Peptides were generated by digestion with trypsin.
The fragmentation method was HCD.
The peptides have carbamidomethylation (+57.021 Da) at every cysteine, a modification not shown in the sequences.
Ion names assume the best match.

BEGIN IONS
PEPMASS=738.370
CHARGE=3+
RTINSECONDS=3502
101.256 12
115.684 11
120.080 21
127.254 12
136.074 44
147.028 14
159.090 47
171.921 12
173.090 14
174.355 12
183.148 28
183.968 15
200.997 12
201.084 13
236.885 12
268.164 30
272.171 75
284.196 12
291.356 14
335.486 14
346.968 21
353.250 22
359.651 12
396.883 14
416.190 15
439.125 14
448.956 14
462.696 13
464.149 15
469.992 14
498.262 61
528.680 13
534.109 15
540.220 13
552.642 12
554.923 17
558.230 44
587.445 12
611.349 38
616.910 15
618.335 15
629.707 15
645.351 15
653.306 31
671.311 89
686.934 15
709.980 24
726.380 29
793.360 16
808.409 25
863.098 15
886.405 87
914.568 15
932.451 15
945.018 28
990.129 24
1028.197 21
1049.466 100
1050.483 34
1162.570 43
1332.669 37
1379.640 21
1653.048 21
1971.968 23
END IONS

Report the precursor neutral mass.
Neutral mass = 3 × (m/z − 1.00728) = 2212.088 Da.

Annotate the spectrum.
272.171: y2
498.262: y4
611.349: y5
726.380: y6
886.405: y7
1049.466: y8
1332.669: y11
201.084: b2
558.230: b5
671.311: b6
540.220: b5-H2O
653.306: b6-H2O
173.090: a2
268.164: internal-PIG
284.196: internal-IGL
439.125: internal-YCD
136.074: imm. Y
159.090: imm. W

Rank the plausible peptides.
(ac)-SAGWNIPIGLLYCDLPEPR
Probability correct: 99%

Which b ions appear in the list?
b2, b5 and b6.

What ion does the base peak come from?
It is y8 at m/z 1049.466: the last 8 residues (YCDLPEPR), charge 1+.